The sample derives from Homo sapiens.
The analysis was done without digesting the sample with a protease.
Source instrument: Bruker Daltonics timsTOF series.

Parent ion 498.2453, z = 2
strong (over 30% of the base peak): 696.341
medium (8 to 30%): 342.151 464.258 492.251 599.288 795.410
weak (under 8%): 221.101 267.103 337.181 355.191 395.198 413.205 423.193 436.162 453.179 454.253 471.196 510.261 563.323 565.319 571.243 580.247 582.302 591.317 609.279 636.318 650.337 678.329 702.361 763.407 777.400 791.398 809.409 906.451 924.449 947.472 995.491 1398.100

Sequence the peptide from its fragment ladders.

With a charge of 2+, the precursor at m/z 498.2453 amounts to 994.476 Da as a neutral molecule.

y ions read from the C-terminal end; the starting point is water plus a proton (19.018):
y2 342.151: +323.133 = a gap, perhaps H + W
y3 471.196: +129.045 = E
y4 599.288: +128.092 = K
y5 696.341: +97.053 = P
y6 795.410: +99.069 = V
y7 924.449: +129.039 = E
The whole peptide (MH+) lies 71.03 above the last y ion, matching A

So far the sequence reads AEVPKE[gap 323.133], with masses in place of the unread parts.

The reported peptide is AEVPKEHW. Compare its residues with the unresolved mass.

The gap of 323.133 is HW, calculated 323.138.
Whole peptide: calculated 994.487 Da, measured 994.476.

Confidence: confident
Ions assigned: 696.341 = y5; 795.410 = y6; 492.251 = PKEH internal; 342.151 = y2; 599.288 = y4; 471.196 = y3; 678.329 = y5-H2O; 995.491 = precursor; 791.398 = b7; 453.179 = y3-H2O; 924.449 = y7; 777.400 = y6-H2O; 267.103 = EH internal; 395.198 = KEH internal; 763.407 = a7; 355.191 = PKE internal; 337.181 = PKE-H2O internal